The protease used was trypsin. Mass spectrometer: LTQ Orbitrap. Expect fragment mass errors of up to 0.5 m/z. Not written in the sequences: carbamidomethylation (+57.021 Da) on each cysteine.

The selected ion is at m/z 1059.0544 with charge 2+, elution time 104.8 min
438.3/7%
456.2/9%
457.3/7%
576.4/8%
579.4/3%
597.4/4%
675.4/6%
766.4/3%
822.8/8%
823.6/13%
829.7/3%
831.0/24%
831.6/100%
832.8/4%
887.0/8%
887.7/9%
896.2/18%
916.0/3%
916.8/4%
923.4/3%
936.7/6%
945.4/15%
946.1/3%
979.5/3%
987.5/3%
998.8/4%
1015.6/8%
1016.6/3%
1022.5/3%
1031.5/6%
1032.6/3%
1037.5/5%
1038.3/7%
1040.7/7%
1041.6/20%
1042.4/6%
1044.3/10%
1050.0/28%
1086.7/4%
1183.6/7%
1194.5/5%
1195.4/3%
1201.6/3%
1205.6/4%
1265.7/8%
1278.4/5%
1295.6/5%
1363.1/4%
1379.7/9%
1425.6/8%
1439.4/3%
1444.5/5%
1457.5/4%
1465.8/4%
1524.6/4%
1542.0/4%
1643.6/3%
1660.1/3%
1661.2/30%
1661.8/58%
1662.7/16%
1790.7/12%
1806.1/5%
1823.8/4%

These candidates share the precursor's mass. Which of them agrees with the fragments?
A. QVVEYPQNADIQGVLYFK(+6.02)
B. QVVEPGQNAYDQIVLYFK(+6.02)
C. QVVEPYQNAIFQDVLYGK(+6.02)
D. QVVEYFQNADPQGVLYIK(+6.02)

Selected: B, QVVEPGQNAYDQIVLYFK(+6.02).

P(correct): 99%
Annotation:
438.3 → b4-H2O
456.2 → b4
576.4 → y4
675.4 → y5
831.6 → y14^2
887.0 → y15-H2O^2
896.2 → y15^2
923.4 → b9
945.4 → y16^2
1031.5 → y8
1032.6 → y8+i
1050.0 → precursor-H2O^2
1183.6 → b11-H2O
1194.5 → y9
1195.4 → y9+i
1201.6 → b11
1265.7 → y10
1379.7 → y11
1425.6 → b13-NH3
1661.8 → y14
1662.7 → y14+i
1790.7 → y15